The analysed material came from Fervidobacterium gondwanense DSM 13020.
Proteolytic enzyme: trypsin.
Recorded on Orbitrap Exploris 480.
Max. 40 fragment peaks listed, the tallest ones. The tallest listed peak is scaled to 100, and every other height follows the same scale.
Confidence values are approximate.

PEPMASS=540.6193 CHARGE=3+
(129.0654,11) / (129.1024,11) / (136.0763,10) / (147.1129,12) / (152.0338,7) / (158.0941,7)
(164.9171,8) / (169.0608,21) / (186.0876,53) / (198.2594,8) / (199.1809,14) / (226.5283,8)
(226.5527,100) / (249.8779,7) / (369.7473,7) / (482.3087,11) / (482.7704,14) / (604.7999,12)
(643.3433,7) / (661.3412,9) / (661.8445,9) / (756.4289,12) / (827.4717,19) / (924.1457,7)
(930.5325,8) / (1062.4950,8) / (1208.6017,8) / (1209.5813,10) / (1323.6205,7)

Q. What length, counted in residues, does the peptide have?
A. The peptide is 14 residues long.

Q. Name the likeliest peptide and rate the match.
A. GQIIDEHALYYGLK (very strong, 99%)

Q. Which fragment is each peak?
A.
147.11  y1
643.34  y5
756.43  y6
827.47  y7
482.77  y8++
1208.60  y10
604.80  y10++
661.34  y11++
186.09  b2
129.10  y1-H2O
169.06  b2-NH3
158.09  a2
136.08  immonium Y
661.84  y11++ iso1

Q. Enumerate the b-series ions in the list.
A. b2.